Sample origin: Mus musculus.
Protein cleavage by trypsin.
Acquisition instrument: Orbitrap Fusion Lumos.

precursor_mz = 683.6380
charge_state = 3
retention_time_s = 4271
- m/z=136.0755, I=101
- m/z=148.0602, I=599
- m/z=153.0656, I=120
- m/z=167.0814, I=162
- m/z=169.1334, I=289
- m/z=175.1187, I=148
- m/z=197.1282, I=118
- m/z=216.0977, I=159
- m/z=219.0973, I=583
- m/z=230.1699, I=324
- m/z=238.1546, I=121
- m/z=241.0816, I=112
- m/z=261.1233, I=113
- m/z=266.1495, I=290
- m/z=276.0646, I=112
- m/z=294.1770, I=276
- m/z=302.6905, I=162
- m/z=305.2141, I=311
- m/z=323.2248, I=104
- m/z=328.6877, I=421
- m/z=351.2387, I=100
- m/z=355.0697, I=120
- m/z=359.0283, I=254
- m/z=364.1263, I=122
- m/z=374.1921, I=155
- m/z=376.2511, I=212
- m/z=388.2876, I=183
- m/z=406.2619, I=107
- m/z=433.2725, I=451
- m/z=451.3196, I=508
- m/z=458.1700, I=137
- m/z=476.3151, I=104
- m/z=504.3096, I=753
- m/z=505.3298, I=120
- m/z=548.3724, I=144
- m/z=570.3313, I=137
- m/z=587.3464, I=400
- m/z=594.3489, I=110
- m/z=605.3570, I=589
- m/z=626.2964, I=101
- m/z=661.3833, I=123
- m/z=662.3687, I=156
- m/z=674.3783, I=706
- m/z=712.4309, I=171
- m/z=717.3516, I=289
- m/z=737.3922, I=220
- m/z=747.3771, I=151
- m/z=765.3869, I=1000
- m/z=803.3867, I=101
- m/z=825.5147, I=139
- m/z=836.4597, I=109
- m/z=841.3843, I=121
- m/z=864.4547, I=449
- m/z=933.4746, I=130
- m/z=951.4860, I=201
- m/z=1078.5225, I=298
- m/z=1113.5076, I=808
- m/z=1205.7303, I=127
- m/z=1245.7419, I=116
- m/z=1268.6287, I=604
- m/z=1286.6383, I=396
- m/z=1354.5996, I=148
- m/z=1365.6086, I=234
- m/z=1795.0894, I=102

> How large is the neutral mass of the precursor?
Neutral mass: 2047.892 Da; formula: (m/z − 1.00728) × 3.

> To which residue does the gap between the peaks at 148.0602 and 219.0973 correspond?
Peak-to-peak difference 71.0371; matches alanine (A), residue mass 71.0371.

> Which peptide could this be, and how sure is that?
(tmtpro)-AGATC(cam)VSQC(cam)DLS(ph)PVAE, confident

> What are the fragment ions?
148.0602  y1
219.0973  y2
305.2141  cleaved tag
364.1263  int. S(ph)PV
376.2511  b1
433.2725  b2
476.3151  a3
504.3096  b3
587.3464  b4-18
605.3570  b4
737.3922  a5
747.3771  b5-18
765.3869  b5
836.4597  a6
864.4547  b6
933.4746  b7-18
951.4860  b7
1354.5996  b10

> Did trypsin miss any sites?
None.

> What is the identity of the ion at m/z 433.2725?
The ion b2 gives the peak at m/z 433.2725; it corresponds to the first 2 residues (AG), charge 1+.

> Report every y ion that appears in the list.
y1 and y2.

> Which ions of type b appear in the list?
b1, b2, b3, b4, b5, b6, b7 and b10.